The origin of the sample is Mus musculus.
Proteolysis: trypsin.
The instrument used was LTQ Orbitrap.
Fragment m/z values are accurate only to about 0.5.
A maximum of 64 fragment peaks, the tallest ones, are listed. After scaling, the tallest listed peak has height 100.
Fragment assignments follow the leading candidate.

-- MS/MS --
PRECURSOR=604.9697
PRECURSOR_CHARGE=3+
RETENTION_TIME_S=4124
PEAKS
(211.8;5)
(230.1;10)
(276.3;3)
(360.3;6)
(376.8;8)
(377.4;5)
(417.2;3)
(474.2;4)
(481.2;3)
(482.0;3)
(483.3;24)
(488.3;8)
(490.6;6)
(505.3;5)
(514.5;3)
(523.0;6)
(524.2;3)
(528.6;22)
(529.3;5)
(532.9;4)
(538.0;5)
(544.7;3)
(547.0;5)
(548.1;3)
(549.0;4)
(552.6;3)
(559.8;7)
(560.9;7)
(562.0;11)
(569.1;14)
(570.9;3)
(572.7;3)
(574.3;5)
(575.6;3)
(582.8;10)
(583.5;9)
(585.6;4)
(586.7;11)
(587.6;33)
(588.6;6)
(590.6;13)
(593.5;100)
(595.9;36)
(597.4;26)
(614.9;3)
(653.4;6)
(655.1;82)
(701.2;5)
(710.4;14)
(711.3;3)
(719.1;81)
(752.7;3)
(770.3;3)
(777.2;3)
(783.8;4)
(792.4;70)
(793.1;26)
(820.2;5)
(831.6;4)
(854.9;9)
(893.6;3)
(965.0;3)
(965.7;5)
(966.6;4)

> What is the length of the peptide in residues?
Number of residues: 15.

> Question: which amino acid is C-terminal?
R (arginine).

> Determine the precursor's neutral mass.
Evaluating 3 × (m/z − 1.00728) gives 1811.887 Da.

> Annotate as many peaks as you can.
ion	m/z
y3	481.2
y5	653.4
y6(2+)	376.8
y9(2+)	547.0
y10(2+)	597.4
y11(2+)	655.1
y12(2+)	719.1
y13(2+)	792.4
b2	230.1
b4	505.3

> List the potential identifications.
1. DNFQDTLQVVTAHYR[Label:13C(6)] (very strong, 99%)

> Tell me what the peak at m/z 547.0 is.
m/z: 547.0 | Ion: y9(2+) | Description: the last 9 residues (LQVVTAHYR), charge 2+

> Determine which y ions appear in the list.
y3, y5, y6, y9, y10, y11, y12 and y13.